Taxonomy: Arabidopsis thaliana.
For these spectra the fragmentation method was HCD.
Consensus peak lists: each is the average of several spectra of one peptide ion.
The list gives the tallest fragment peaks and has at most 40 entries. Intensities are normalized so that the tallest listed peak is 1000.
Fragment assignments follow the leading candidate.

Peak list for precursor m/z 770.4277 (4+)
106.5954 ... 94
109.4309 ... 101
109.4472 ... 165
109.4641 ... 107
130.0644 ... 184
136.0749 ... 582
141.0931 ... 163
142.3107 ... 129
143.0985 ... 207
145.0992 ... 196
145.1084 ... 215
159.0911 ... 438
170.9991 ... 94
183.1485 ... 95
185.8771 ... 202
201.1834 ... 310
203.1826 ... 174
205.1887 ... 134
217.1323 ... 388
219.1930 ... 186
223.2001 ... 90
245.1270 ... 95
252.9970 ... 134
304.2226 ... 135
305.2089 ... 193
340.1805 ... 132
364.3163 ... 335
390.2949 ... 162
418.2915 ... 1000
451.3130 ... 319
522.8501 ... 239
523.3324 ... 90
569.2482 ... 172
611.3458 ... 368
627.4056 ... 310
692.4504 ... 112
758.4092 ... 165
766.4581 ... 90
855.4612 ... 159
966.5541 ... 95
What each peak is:
451.3130 → y1
611.3458 → y2
758.4092 → y3
855.4612 → y4
418.2915 → b1
522.8501 → b4²⁺
390.2949 → a1
217.1323 → int. PF-CO
245.1270 → int. PF
340.1805 → int. PLE
627.4056 → int. PPK(itraq8)
136.0749 → immonium Y
159.0911 → immonium W
305.2089 → cleaved tag
Possible identities:
1. (itraq8)-LPPK(itraq8)PLEFWAYEGSPFC(cam)K(itraq8) (fairly high, 90%)
Modified residues: an iTRAQ 8-plex tag on the N-terminus, an iTRAQ 8-plex tag on K4, carbamidomethylation on C17 and an iTRAQ 8-plex tag on K18 | Calculated monoisotopic mass: 3077.6817 Da | Explained intensity: 53% | Bonds covered: 6 of 17 | Order taken from the database: P2-K4, P5-S14